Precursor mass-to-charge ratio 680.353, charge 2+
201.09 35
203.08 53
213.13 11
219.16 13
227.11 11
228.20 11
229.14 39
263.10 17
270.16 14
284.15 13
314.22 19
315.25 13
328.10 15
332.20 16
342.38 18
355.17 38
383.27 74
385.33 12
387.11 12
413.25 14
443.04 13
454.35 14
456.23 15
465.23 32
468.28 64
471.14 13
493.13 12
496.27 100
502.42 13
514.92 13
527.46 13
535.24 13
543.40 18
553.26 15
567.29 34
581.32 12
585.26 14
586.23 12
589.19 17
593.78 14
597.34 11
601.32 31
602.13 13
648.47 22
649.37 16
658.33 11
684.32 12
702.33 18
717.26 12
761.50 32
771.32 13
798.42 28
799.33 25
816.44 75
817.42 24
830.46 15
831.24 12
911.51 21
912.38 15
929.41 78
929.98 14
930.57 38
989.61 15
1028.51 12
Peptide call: VSAEDSLNLVEAL (prob. 0.99)
PTMs: none
Formula: C58H98N14O23
Calculated monoisotopic mass: 1358.6929 Da
Explained intensity: 28%
Bond coverage: 7 of 12
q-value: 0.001
Termini: one end was not made by the enzyme
Peak assignments: y2 = 203.08 | y3 = 332.20 | y6 = 658.33 | y7 = 771.32 | b4 = 387.11 | b6 = 589.19 | b7 = 702.33 | b8 = 816.44 | b9 = 929.41 | b10 = 1028.51 | y4-H2O = 413.25 | b7-H2O = 684.32 | b8-H2O = 798.42 | b9-H2O = 911.51 | b8 iso1 = 817.42

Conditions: The material is from Arabidopsis thaliana. Immunoprecipitation of tagged DCS proteins, on-bead Lys-C/trypsin digestion, StageTip cleanup; Easy-nLC 1200 with a 35 cm C18 column, 75 min gradient; Orbitrap Eclipse DDA with HCD fragmentation and ion-trap MS2. The sample: genotype: DCS5 overexpression (YFP tag); treatment: immunoprecipitation bait DCS5 (YFP tag). Proteins were cut into peptides with trypsin. MS/MS fragmentation: HCD. Low-resolution MS/MS; allow 0.5 m/z on fragment masses.